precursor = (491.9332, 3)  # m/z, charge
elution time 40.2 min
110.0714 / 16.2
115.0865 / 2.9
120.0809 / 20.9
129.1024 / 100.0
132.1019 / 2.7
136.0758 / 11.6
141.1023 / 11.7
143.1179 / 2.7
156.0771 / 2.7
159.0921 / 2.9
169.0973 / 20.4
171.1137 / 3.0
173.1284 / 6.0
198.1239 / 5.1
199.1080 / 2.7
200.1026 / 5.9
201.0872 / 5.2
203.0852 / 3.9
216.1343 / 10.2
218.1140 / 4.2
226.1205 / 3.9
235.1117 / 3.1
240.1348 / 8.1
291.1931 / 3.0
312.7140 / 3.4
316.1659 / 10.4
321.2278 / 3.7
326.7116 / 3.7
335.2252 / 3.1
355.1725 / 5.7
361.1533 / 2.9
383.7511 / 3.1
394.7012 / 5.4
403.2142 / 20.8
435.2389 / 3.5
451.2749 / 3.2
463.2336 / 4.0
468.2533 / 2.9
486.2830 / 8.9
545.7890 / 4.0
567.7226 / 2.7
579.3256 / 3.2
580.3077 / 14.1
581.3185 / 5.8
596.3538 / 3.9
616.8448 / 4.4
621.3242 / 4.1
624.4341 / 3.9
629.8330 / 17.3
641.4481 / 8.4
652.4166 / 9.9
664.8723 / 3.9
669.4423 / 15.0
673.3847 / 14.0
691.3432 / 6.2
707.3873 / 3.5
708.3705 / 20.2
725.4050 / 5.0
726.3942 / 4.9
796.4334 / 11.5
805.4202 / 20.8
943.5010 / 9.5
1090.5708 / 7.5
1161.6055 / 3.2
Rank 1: SKPAFFAEKLHQA, probability 98%
Monoisotopic mass: 1472.7776 Da
Backbone bonds with an ion: 9 of 12
Protein's organism: Homo sapiens
Ion assignments:
- Imm-H, 110.07
- Imm-F, 120.08
- b2-H2O, 198.12
- b2-NH3, 199.11
- y2-H2O, 200.10
- y2-NH3, 201.09
- b2, 216.13
- y2, 218.11
- y4-NH3++, 226.12
- internal PAF, 316.17
- y3, 355.17
- internal PAFF, 463.23
- y4, 468.25
- y9++, 545.79
- y5-NH3, 579.33
- y5, 596.35
- y11-NH3++, 621.32
- y11++, 629.83
- y6-H2O, 707.39
- y6-NH3, 708.37
- y7, 796.43
- y8, 943.50
- y9, 1090.57
- y10, 1161.61

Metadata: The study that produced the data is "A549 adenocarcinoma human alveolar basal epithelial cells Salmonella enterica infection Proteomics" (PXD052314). The study covers Escherichia coli and Homo sapiens. Sample conditions: strain: A549; material: cells. Measurement was carried out with no protease digestion. The instrument was Orbitrap Exploris 480, and the fragmentation method was HCD.